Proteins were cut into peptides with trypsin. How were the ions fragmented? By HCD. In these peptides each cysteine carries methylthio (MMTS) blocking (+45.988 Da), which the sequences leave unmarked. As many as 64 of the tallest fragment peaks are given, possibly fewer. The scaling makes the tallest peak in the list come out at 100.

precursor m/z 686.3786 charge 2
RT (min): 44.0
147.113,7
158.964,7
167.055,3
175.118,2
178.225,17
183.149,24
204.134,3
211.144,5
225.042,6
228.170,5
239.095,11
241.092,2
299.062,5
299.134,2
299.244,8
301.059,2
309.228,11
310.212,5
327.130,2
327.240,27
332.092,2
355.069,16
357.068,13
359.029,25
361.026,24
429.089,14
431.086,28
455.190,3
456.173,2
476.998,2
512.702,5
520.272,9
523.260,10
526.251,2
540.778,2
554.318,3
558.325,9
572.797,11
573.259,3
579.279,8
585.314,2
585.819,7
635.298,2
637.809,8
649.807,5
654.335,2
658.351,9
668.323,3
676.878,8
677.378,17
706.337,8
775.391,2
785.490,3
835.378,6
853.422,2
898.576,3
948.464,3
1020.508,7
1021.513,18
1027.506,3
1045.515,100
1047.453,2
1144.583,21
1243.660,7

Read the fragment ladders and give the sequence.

With a charge of 2+, the precursor at m/z 686.3786 amounts to 1370.743 Da as a neutral molecule.

y ladder (C-terminus first), start = water + proton (19.018):
y1 147.113: +128.095 = K
y2 204.134: +57.021 = G
y ion 520.272: +316.138 = a gap (residues unknown)
y ion 635.298: +115.026 = D
y ion 706.337: +71.039 = A
y ion 835.378: +129.041 = E
y ion 948.464: +113.086 = L/I
y ion 1045.515: +97.051 = P
y ion 1144.583: +99.068 = V
y ion 1243.660: +99.077 = V
Remaining mass between the last y ion and MH+: 128.09 = K

The b ions, taken from the N-terminus, build up from a proton (1.007):
b2 228.170: +227.163 = a gap that could be K + V
b3 327.240: +99.070 = V

Combined: KVVPLEAD{316.138}GK. These steps give only the mass of each gap. Any L could be I.

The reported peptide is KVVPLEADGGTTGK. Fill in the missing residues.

GGTT weighs 316.138, for the gap of 316.138.
The whole peptide comes to 1370.741 Da, against 1370.743 measured.

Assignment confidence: 0.99
Annotated peaks: 1045.515 -> y11+, 327.240 -> b3+, 1144.583 -> y12+, 677.378 -> precursor-H2O++, 309.228 -> b3-H2O+, 572.797 -> y12++, 523.260 -> y11++, 520.272 -> y6+, 299.244 -> a3+, 706.337 -> y8+, 147.113 -> y1+, 1243.660 -> y13+, 835.378 -> y9+, 228.170 -> b2+, 211.144 -> b2-NH3+, 310.212 -> b3-NH3+, 948.464 -> y10+, 204.134 -> y2+, 1027.506 -> y11-H2O+, 526.251 -> PLEAD internal, 635.298 -> y7+